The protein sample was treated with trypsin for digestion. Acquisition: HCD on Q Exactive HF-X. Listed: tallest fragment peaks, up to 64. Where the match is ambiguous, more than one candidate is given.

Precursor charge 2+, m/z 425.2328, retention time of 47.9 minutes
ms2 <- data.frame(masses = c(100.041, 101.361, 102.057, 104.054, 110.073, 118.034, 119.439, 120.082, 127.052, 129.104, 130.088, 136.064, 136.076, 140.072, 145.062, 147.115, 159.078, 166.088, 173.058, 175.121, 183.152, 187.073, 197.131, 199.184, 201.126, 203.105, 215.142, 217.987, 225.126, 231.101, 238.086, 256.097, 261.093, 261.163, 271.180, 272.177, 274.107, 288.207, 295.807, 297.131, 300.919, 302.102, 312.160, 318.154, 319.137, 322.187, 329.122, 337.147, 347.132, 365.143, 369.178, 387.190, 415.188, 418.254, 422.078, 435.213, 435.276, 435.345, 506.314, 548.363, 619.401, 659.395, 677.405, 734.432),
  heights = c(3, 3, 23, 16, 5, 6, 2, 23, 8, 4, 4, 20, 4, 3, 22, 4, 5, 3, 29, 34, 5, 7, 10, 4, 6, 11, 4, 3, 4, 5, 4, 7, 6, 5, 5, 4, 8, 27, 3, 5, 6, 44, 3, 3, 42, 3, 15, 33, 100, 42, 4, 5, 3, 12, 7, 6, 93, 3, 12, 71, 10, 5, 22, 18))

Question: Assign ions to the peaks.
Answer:
175.12  y1 +R
288.21  y2 +L
435.28  y3 +F
548.36  y4 +I
677.41  y5 +E
734.43  y6 +G
173.06  b2 +N(+0.98)G
302.10  b3 +E
415.19  b4 +I
271.18  y2-NH3
418.25  y3-NH3
659.40  y5-H2O
145.06  a2
274.11  a3
387.19  a4
159.08  internal GE-CO
187.07  internal GE
261.16  internal IF
102.06  imm E
120.08  imm F

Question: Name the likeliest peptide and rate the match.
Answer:
1. N(+0.98)GEIFLR, 99%

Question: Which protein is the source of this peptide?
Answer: DUF1934 domain-containing protein (KII88_07115, A0AB35G016, Leuconostoc gelidum), residues 35 to 41.